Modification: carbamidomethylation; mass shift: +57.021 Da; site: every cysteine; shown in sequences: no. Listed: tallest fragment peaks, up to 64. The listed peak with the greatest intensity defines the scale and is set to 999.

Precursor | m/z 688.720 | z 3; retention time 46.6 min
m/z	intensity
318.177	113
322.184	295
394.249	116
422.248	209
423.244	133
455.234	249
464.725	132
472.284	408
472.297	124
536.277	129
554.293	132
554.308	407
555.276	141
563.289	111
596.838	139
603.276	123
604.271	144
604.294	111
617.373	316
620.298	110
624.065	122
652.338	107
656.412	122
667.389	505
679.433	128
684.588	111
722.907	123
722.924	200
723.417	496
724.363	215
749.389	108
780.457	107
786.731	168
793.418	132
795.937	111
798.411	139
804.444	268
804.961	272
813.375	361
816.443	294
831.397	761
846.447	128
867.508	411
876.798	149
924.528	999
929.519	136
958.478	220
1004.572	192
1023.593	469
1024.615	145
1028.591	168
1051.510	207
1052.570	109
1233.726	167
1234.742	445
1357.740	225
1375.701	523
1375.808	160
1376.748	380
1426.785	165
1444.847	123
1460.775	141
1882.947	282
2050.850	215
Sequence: ALGNTYPNPLVGSIIVHNGK (0.99)
Theoretical neutral mass: 2063.1164 Da; Bonds covered: 10 of 19; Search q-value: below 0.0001; Order not fixed by the main ion series: A1-T5, P7-N8, P9-L10, S13-I14, N18-K20
Fragment ions:
318.177	113	y3
322.184	295	?
394.249	116	?
422.248	209	?
423.244	133	?
455.234	249	y4
464.725	132	?
472.284	408	?
472.297	124	?
536.277	129	?
554.293	132	?
554.308	407	y5
555.276	141	?
563.289	111	?
596.838	139	?
603.276	123	b6-NH3
604.271	144	?
604.294	111	?
617.373	316	y12²⁺
620.298	110	b6
624.065	122	?
652.338	107	?
656.412	122	?
667.389	505	y6
679.433	128	?
684.588	111	?
722.907	123	?
722.924	200	y14²⁺
723.417	496	?
724.363	215	?
749.389	108	?
780.457	107	?
786.731	168	?
793.418	132	?
795.937	111	y15-NH3²⁺
798.411	139	?
804.444	268	y15²⁺
804.961	272	?
813.375	361	b8-H2O
816.443	294	?
831.397	761	b8
846.447	128	y16-NH3²⁺
867.508	411	y8
876.798	149	?
924.528	999	y9
929.519	136	?
958.478	220	?
1004.572	192	?
1023.593	469	y10
1024.615	145	?
1028.591	168	?
1051.510	207	?
1052.570	109	?
1233.726	167	y12
1234.742	445	?
1357.740	225	?
1375.701	523	?
1375.808	160	?
1376.748	380	?
1426.785	165	?
1444.847	123	y14
1460.775	141	?
1882.947	282	?
2050.850	215	?

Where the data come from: The biological source of the sample is Chryseobacterium nematophagum. Sample conditions: material: culture supernatant (secreted proteins); time: overnight culture; extract: TCA precipitation. The enzyme used for digestion was trypsin. Acquisition was done on timsTOF HT.